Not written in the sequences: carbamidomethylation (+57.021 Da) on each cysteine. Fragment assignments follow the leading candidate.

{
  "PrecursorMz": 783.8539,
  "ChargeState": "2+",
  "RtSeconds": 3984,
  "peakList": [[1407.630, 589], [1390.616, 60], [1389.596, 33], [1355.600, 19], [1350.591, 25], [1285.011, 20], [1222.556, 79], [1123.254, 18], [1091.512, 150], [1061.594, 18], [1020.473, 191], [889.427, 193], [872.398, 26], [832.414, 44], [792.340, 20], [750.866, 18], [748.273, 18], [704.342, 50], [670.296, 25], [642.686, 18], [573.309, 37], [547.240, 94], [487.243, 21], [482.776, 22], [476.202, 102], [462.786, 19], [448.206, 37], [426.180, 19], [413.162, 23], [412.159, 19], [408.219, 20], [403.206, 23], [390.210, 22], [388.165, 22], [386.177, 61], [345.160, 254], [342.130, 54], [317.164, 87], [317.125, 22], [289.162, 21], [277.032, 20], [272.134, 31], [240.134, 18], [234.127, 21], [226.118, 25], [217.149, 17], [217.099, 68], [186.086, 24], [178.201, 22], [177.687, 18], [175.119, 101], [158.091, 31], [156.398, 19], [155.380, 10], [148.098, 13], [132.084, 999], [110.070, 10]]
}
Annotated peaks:
- y1 +R, 175.119
- y2 +N, 289.162
- y3 +N, 403.206
- y5 +GI, 573.309
- y6 +M, 704.342
- y8 +GA, 832.414
- y9 +G, 889.427
- y10 +M, 1020.473
- y11 +A, 1091.512
- y12 +M, 1222.556
- y13 +Q, 1350.591
- y14 +G, 1407.630
- b2 +(+28.03)-MG, 217.099
- b3 +Q, 345.160
- b4 +M, 476.202
- b5 +A, 547.240
- y1-NH3, 158.091
- y2-NH3, 272.134
- y3-NH3, 386.177
- y9-NH3, 872.398
- y14-NH3, 1390.616
- a1, 132.084
- a3, 317.164
- a4, 448.206
- internal GQ, 186.086
- internal GQMA, 388.165
Rank 1: (+28.03)-MGQMAMGGAMGINNR, high, 90%
Mods: dimethylation on the N-terminus | Molecular formula: C61H107N21O19S4 | Theoretical neutral mass: 1565.6935 Da | Mass error: -0.2 ppm | Bonds covered: 12 of 14 | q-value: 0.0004 | From protein: Non-POU domain-containing octamer-binding protein (Nono, Q99K48) | Residues: 386-400

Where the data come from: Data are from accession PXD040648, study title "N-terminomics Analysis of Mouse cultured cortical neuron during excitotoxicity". Taxonomy: Mus musculus. Conditions of this sample: strain: C57BL/6; material: primary cortical neurons (embryonic, 7 days in vitro); medium: neurobasal medium with B27; extract: N-terminal peptide enrichment (TAILS); fraction: fraction 1. Enzyme: trypsin. Setup: LTQ Orbitrap, HCD.